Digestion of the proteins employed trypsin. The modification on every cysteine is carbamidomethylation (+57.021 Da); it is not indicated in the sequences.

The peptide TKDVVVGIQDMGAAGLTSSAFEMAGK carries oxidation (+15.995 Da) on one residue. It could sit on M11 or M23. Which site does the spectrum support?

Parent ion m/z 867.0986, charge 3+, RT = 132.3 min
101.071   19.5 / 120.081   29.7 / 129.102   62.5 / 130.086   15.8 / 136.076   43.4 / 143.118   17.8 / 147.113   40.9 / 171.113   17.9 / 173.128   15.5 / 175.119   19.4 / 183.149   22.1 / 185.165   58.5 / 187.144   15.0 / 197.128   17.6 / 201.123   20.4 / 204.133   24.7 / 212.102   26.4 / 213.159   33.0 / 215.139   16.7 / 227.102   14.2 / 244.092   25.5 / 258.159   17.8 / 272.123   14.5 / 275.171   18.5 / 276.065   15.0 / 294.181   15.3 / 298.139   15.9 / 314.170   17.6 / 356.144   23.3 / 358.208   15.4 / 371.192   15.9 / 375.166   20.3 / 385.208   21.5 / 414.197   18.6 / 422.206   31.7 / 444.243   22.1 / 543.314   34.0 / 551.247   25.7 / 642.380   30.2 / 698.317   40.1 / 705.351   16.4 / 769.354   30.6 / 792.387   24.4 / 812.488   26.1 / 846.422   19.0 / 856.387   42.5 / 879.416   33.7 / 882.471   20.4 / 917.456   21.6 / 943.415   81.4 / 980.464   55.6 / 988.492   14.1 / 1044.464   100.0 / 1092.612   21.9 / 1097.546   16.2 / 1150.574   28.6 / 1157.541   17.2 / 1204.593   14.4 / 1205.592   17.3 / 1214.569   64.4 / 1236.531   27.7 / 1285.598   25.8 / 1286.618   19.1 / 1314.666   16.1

So it is M23: TKDVVVGIQDMGAAGLTSSAFEM(+15.99)AGK. The evidence from y9+ at 943.415, y10+ at 1044.464 and y12+ at 1214.569 fits M23 and not M11.

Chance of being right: 0.99
Fragment assignments: 1044.464 y10+ | 943.415 y9+ | 1214.569 y12+ | 129.102 y1-H2O+ | 980.464 y10-CH4SO+ | 856.387 y8+ | 147.113 y1+ | 698.317 y6+ | 543.314 b5+ | 879.416 y9-CH4SO+ | 422.206 y4+ | 769.354 y7+ | 642.380 b6+ | 120.081 imm F | 1150.574 y12-CH4SO+ | 812.488 b8+ | 1285.598 y13+ | 551.247 y5+ | 244.092 internal-QD | 204.133 y2+ | 792.387 y8-CH4SO+ | 444.243 b4+ | 101.071 imm Q | 414.197 internal-GIQD | 275.171 y3+ | 171.113 internal-GI | 143.118 internal-GI-CO | 314.170 internal-DVV | 197.128 internal-LT-H2O | 1157.541 y11+ | 215.139 internal-LT | 705.351 y7-CH4SO+ | 1314.666 b13+ | 130.086 y1-NH3+ | 358.208 y4-CH4SO+ | 187.144 internal-LT-CO